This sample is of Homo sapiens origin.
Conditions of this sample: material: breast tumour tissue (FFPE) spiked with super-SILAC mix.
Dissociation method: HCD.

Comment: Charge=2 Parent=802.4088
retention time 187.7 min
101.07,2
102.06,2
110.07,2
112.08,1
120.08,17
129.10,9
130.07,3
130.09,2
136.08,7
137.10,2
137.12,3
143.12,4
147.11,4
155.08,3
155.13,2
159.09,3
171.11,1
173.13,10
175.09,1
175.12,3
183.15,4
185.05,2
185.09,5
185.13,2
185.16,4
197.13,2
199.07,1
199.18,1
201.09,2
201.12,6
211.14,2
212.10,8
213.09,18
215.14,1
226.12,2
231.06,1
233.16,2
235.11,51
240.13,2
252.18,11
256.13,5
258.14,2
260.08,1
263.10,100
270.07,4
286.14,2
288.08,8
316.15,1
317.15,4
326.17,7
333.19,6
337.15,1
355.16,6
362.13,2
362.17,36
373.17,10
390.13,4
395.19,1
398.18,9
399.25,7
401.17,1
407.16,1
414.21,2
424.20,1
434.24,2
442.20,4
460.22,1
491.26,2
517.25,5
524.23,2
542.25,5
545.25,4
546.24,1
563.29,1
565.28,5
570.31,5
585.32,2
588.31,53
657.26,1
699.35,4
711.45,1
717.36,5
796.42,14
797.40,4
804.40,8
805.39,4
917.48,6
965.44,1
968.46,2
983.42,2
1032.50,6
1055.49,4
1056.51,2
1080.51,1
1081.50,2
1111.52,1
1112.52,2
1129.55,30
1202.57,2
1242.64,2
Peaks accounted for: Imm-E at 102.06, Imm-F at 120.08, y1-H2O at 129.10, y1-NH3 at 130.09, y1 at 147.11, internal PG at 155.08, Imm-W at 159.09, internal IS-CO at 173.13, internal IP-CO at 183.15, internal PD-CO at 185.09, internal IS at 201.12, internal IP at 211.14, internal PD at 213.09, a2 at 235.11, internal PGT at 256.13, b2 at 263.10, internal DIS at 316.15, internal IPD at 326.17, y2 at 333.19, b3 at 362.17, y3 at 434.24, y4 at 491.26, internal PDISE at 542.25, y10 2+ at 565.28, y5-H2O at 570.31, y5 at 588.31, y6-H2O at 699.35, y6 at 717.36, y7 at 804.40, y8 at 917.48, y9 at 1032.50, y10-H2O at 1111.52, y10-NH3 at 1112.52, y10 at 1129.55, y11 at 1242.64
Proposed peptide: DFVIPDISEPGTWK
How sure: 0.99
Calculated mass: 1602.7930 Da; Mass error: +6.3 ppm; Matched intensity: 68%